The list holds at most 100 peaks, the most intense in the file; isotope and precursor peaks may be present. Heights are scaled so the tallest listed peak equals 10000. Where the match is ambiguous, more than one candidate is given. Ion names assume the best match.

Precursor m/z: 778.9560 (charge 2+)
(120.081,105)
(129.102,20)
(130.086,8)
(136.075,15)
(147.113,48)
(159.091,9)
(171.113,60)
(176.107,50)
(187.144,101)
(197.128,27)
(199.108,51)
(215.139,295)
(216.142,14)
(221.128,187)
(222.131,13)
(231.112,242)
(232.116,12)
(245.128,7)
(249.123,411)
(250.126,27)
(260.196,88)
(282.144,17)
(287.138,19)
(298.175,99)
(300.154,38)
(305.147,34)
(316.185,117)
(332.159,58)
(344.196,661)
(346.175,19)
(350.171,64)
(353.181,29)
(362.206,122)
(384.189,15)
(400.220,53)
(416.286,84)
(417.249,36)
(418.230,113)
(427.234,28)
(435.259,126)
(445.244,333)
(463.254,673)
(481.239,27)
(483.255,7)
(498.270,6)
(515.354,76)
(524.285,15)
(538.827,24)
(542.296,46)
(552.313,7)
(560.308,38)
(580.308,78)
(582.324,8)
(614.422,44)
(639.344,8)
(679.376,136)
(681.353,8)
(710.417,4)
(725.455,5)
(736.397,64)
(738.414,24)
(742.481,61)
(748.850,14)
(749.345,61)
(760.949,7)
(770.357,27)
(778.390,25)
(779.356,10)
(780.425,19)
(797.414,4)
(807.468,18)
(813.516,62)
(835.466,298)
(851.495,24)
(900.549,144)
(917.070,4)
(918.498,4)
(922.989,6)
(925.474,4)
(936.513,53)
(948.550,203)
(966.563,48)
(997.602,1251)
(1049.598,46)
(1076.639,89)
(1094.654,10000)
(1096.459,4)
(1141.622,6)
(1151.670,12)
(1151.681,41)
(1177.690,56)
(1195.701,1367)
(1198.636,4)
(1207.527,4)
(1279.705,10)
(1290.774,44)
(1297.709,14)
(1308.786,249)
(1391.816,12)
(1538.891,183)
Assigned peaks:
- y11, 1094.654
- y12, 1195.701
- y10, 997.602
- b4, 463.254
- b3-H2O, 344.196
- b2, 249.123
- b4-H2O, 445.244
- internal TI, 215.139
- y13, 1308.786
- b2-H2O, 231.112
- a2, 221.128
- y9, 900.549
- a4, 435.259
- b3, 362.206
- internal TIT, 316.185
- immonium F, 120.081
- internal TI-CO, 187.144
- internal TIT-H2O, 298.175
- y11-H2O, 1076.639
- y2, 260.196
- y4, 416.286
- internal PPSAQV, 580.308
- y5, 515.354
- y8, 813.516
- y7, 742.481
- internal TP-CO, 171.113
- y12-H2O, 1177.690
- internal TP, 199.108
- y1, 147.113
- b5-H2O, 542.296
- y6, 614.422
- y13-H2O, 1290.774
- b5, 560.308
- internal PPSA, 353.181
- internal PPSAQ, 481.239
- b2 isotope, 250.126
- internal TI-H2O, 197.128
- y11-H2O^2, 538.827
- y1-H2O, 129.102
- internal PPS, 282.144
- internal PSAQ, 384.189
- internal TI isotope, 216.142
- b13, 1297.709
- a2 isotope, 222.131
- b2-H2O isotope, 232.116
- y14-H2O, 1391.816
- b13-H2O, 1279.705
- internal PSAQVV, 582.324
- b6-H2O, 639.344
- y1-NH3, 130.086
- internal PSAQV, 483.255
- b11, 1141.622
- y7-NH3, 725.455
- b9-H2O, 925.474
- b8-H2O, 797.414
- b12, 1198.636
Top hit: FTITPPSAQVVGVLK
Confidence in the match: 0.90
Modifications: none
Elemental formula: C73H121N17O20
Calculated monoisotopic mass: 1555.8974 Da
Cleavages seen: 13 of 14
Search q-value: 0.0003
Species: Mus musculus
Measured neutral mass: 1555.897 Da
Stretches of unproven order: F1-T2

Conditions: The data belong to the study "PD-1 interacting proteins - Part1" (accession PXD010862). The origin of the sample is Mus musculus. Conditions of this sample: material: CD4+ effector T cells; extract: Strep-Tactin affinity purification of PD-1 complexes. Cleavage enzyme: trypsin. Instrument for these spectra: Orbitrap Fusion Lumos. Fragments with a clear isotope pattern were recalculated as singly charged ions.